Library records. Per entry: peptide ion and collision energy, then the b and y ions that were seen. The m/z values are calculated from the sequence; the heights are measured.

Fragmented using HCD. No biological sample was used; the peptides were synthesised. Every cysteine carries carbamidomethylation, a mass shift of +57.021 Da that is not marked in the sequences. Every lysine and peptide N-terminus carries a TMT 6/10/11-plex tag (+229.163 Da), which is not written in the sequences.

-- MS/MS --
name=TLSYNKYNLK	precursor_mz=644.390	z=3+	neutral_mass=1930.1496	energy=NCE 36
Product m/z,rel_int,annotation
331.218,64,b(1)
376.276,100,y(1)
444.302,38,b(2)
489.360,40,y(2)
531.334,30,b(3)
562.366,29,y(5)++
583.353,38,b(6)++
603.403,49,y(3)
619.387,26,y(6)++
664.884,31,b(7)++
694.397,22,b(4)
700.919,27,y(7)++
721.906,62,b(8)++
744.435,69,y(8)++
766.466,51,y(4)
778.448,37,b(9)++
800.977,69,y(9)++
808.440,28,b(5)
1165.698,6,b(6)
1442.804,6,b(8)

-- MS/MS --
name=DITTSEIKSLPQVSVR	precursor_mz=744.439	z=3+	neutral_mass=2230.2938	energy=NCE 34
Product m/z,rel_int,annotation
175.119,74,y(1)
274.187,6,y(2)
345.197,61,b(1)
361.219,10,y(3)
458.281,23,b(2)
559.329,16,b(3)
621.890,22,y(9)++
660.377,16,b(4)
673.900,44,b(8)++
678.432,59,y(10)++
685.399,68,y(6)
717.416,59,b(9)++
747.409,11,b(5)
773.958,100,b(10)++
786.470,11,y(12)++
798.483,14,y(7)
836.993,18,y(13)++
876.451,30,b(6)
885.515,30,y(8)
886.514,45,b(12)++
887.517,36,y(14)++
936.048,18,b(13)++
944.059,31,y(15)++
979.564,15,b(14)++
989.535,7,b(7)
1029.098,16,b(15)++

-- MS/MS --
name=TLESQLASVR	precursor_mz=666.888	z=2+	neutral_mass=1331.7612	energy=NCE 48
Product m/z,rel_int,annotation
175.119,100,y(1)
274.187,15,y(2)
331.218,56,b(1)
361.219,11,y(3)
432.257,12,y(4)
444.302,36,b(2)
545.341,19,y(5)
573.345,65,b(3)
660.377,36,b(4)
673.399,4,y(6)
760.431,43,y(7)
788.435,55,b(5)
889.474,6,y(8)
901.519,11,b(6)
972.556,6,b(7)
1002.558,10,y(9)
1059.588,2,b(8)
1158.657,5,b(9)

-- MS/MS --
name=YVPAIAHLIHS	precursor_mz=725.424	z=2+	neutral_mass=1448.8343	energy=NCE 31
Product m/z,rel_int,annotation
243.109,52,y(2)
356.193,18,y(3)
393.234,9,b(1)
469.277,7,y(4)
491.290,100,b(7)++
492.302,23,b(2)
547.832,99,b(8)++
604.374,59,b(9)++
606.336,4,y(5)
660.392,6,b(4)
672.903,30,b(10)++
677.373,3,y(6)
773.476,13,b(5)
844.513,32,b(6)
958.547,7,y(9)
981.572,18,b(7)
1057.615,2,y(10)
1094.656,19,b(8)
1207.740,18,b(9)

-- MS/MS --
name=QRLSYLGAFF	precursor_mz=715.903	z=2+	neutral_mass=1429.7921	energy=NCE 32
Product m/z,rel_int,annotation
166.086,12,y(1)
313.155,35,y(2)
358.229,4,b(1)
439.258,8,b(5)++
495.800,17,b(6)++
514.330,3,b(2)
524.311,38,b(7)++
559.830,100,b(8)++
627.414,2,b(3)
633.364,84,b(9)++
714.446,3,b(4)
877.509,8,b(5)
990.593,12,b(6)
1047.615,21,b(7)
1073.578,6,y(9)
1118.652,56,b(8)
1265.720,8,b(9)

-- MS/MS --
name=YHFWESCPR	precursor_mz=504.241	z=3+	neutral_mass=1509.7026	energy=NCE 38
Product m/z,rel_int,annotation
175.119,6,y(1)
265.650,23,b(2)++
272.172,14,y(2)
339.184,4,b(3)++
393.234,62,b(1)
496.745,7,b(5)++
519.234,50,y(4)
530.292,100,b(2)
540.261,1,b(6)++
559.745,1,y(8)++
648.277,60,y(5)
677.361,20,b(3)
834.356,34,y(6)
863.440,1,b(4)
981.425,5,y(7)

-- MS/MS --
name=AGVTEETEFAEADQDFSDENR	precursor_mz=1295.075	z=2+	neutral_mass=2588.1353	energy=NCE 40
Product m/z,rel_int,annotation
175.119,36,y(1)
289.162,47,y(2)
301.207,40,b(1)
358.229,74,b(2)
418.204,79,y(3)
457.297,55,b(3)
533.231,10,y(4)
558.345,28,b(4)
620.263,13,y(5)
687.387,38,b(5)
767.332,100,y(6)
816.430,43,b(6)
882.359,10,y(7)
917.478,21,b(7)
1010.417,54,y(8)
1046.520,45,b(8)
1125.444,9,y(9)
1193.589,23,b(9)
1196.481,17,y(10)
1264.626,16,b(10)
1325.524,6,y(11)
1393.668,10,b(11)
1396.561,10,y(12)
1464.706,3,b(12)
1543.630,11,y(13)
1579.733,7,b(13)
1672.672,3,y(14)
1773.720,5,y(15)
1822.818,2,b(15)
1902.762,2,y(16)